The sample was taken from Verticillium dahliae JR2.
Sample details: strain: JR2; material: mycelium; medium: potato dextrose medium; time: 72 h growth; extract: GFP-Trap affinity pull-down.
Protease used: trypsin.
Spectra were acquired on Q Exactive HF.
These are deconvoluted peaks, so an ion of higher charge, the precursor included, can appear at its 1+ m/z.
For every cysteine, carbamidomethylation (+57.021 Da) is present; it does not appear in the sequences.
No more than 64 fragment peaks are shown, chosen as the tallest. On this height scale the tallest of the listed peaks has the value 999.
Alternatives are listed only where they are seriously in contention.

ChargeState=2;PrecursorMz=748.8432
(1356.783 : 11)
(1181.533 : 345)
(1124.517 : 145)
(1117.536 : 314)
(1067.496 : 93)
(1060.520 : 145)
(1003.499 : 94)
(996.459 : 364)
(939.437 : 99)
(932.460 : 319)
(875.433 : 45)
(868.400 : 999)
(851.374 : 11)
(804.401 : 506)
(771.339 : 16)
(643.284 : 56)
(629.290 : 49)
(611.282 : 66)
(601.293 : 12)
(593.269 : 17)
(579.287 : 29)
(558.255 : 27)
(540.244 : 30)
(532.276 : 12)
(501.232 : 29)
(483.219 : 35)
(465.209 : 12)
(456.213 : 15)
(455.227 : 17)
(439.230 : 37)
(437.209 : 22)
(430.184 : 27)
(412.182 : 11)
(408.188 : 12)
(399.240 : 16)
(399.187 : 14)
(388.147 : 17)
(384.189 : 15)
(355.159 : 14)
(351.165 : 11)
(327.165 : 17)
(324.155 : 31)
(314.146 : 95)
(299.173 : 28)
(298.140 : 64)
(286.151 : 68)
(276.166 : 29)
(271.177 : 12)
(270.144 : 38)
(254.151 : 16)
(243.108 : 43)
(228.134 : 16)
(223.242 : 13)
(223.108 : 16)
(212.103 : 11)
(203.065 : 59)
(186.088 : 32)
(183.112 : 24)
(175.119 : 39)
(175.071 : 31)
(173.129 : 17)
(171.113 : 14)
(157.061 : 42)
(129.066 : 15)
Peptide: N[Deamidated]SIGGAGAPQGM[Oxidation]YTR
Estimated probability: 99%
Competing matches: none close
Mods: deamidation on N1 and oxidation on M12; Calculated mass: 1495.6725 Da; Error: -0.5 ppm; Matched intensity: 87%; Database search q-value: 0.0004; Precursor neutral mass: 1495.672 Da; Residues the ladder does not order: N1-S2, G11-M12
Fragment matches: 129.07 [GA internal] | 171.11 [IG internal] | 175.07 [a2] | 175.12 [y1] | 186.09 [QG internal] | 203.07 [b2] | 228.13 [IGG internal] | 243.11 [GGAG internal] | 276.17 [y2] | 298.14 [b3-H2O] | 299.17 [IGGA internal] | 355.16 [b4-H2O] | 412.18 [b5-H2O] | 439.23 [y3] | 483.22 [b6-H2O] | 501.23 [b6] | 540.24 [b7-H2O] | 558.26 [b7] | 579.29 [y5-CH4SO] | 601.29 [a8] | 611.28 [b8-H2O] | 629.29 [b8] | 643.28 [y5] | 771.34 [y6] | 804.40 [y7-CH4SO] | 851.37 [y7-NH3] | 868.40 [y7] | 875.43 [y8-CH4SO] | 932.46 [y9-CH4SO] | 939.44 [y8] | 996.46 [y9] | 1003.50 [y10-CH4SO] | 1060.52 [y11-CH4SO] | 1067.50 [y10] | 1117.54 [y12-CH4SO] | 1124.52 [y11] | 1181.53 [y12]